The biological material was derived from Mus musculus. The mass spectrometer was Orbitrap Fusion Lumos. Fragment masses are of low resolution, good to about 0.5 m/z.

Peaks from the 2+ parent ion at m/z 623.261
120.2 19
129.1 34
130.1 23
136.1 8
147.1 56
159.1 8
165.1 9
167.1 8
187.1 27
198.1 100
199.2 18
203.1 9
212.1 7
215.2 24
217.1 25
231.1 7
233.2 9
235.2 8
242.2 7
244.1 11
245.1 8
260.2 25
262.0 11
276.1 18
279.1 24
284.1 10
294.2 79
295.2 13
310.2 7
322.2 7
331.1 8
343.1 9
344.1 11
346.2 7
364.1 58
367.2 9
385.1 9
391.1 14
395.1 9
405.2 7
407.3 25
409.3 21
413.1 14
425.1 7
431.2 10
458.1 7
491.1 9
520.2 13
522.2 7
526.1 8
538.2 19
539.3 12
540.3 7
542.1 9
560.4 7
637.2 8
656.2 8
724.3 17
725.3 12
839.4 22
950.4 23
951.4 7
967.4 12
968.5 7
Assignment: MM[Oxidation]QDSVEDFK
Estimated probability: 60%
Other candidates: M[Oxidation]MQDSVEDFK (35%)
Protein's organism: Mus musculus | Precursor neutral mass: 1244.507 Da
Peak identities under the best match: 147.1: y1, 294.2: y2, 409.3: y3, 538.2: y4, 637.2: y5, 724.3: y6, 839.4: y7, 967.4: y8, 279.1: b2, 407.3: b3, 522.2: b4, 129.1: y1-H2O, 276.1: y2-H2O, 310.2: y5-H2O²⁺, 950.4: y8-NH3, 120.2: immonium F, 951.4: y8-NH3 iso1, 968.5: y8 iso1